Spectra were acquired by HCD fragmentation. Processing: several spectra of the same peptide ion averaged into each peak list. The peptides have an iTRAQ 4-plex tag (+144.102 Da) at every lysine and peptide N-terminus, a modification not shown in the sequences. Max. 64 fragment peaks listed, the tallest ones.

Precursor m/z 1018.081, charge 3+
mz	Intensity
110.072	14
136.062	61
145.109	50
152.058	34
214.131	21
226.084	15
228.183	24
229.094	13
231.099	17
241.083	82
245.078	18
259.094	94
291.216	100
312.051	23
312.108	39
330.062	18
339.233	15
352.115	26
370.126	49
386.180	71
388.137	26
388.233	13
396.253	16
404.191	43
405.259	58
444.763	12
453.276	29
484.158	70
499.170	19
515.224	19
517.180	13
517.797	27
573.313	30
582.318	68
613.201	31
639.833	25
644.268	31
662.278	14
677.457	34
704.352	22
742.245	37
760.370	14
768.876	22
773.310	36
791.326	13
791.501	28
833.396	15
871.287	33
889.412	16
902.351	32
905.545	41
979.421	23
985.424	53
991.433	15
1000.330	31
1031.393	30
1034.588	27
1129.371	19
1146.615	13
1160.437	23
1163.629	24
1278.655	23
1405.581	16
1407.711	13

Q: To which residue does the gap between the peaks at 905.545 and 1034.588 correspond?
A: Taking the difference yields 129.043, in agreement with glutamate (E), residue mass 129.043.

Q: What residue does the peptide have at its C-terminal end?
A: K, lysine.

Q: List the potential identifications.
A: S[Phospho]GDEEEEEEEEEEDEENNKNK
Conf.: 99%

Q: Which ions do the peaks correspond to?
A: tag ion 145.11, internal-NN 229.09, internal-EE-28 231.10, internal-EE-18 241.08, internal-DE 245.08, internal-EE 259.09, y1 291.22, b1 312.11, y3^2 339.23, internal-EEE-18 370.13, b3-98 386.18, internal-EEE 388.14, y2-17 388.23, y4^2 396.25, y2 405.26, y5-17^2 444.76, y5^2 453.28, b3 484.16, b4-98 515.22, internal-EEEE 517.18, y6^2 517.80, y7-18^2 573.31, y7^2 582.32, b4 613.20, y8^2 639.83, b5-98 644.27, y3 677.46, y9^2 704.35, b5 742.25, y10^2 768.88, b6-98 773.31, y4 791.50, y11^2 833.40, b6 871.29, y12-17^2 889.41, b7-98 902.35, y5 905.55, precursor-98^3 985.42, b7 1000.33, b8-98 1031.39, y6 1034.59, b8 1129.37, b9-98 1160.44, y7 1163.63, y8 1278.66, y9 1407.71

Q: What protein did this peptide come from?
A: DNA/RNA-binding protein ALBA2 (ALBA2, Q8IDN4), residues 98 to 118.

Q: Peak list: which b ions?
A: b1, b3, b4, b5, b6, b7 and b8.